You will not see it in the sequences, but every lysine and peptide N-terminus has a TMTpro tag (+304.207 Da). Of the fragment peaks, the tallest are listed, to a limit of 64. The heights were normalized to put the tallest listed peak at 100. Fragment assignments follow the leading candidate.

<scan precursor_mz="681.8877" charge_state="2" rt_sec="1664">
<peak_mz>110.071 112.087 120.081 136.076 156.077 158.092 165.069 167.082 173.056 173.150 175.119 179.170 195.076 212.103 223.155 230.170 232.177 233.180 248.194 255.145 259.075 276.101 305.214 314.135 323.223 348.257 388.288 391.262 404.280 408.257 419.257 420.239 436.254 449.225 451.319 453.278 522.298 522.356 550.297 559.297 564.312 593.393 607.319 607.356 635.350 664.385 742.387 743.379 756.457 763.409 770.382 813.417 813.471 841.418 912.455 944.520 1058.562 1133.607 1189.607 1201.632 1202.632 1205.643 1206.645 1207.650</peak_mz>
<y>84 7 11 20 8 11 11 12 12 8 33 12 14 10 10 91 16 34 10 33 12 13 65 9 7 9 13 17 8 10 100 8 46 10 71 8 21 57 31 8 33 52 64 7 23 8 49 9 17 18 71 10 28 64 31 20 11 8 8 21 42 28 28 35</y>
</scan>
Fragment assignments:
y1 +K: 451.319
y2 +A: 522.356
y3 +A: 593.393
y4 +Y: 756.457
y5 +G: 813.471
y6 +M: 944.520
b1 +N: 419.257
b2 +M: 550.297
b3 +G: 607.319
b4 +Y: 770.382
b5 +A: 841.418
b6 +A: 912.455
a1: 391.262
a2: 522.298
a4: 742.387
immonium Y: 136.076
intact tag: 305.214
Top hit: NMGYAAK
Confidence: firm
Monoisotopic mass: 1361.7623 Da
Precursor mass error: -1.0 ppm
Explained intensity: 47%
Protein's organism: Homo sapiens
Precursor neutral mass: 1361.761 Da
Residues whose order the peaks leave open: none

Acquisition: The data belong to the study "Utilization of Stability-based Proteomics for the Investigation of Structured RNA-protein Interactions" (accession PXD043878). The sample derives from Homo sapiens. Sample details: strain: LNCaP; material: nuclear lysate. Proteins were cut into peptides with trypsin. Spectra from Orbitrap Exploris 480, fragmentation method HCD.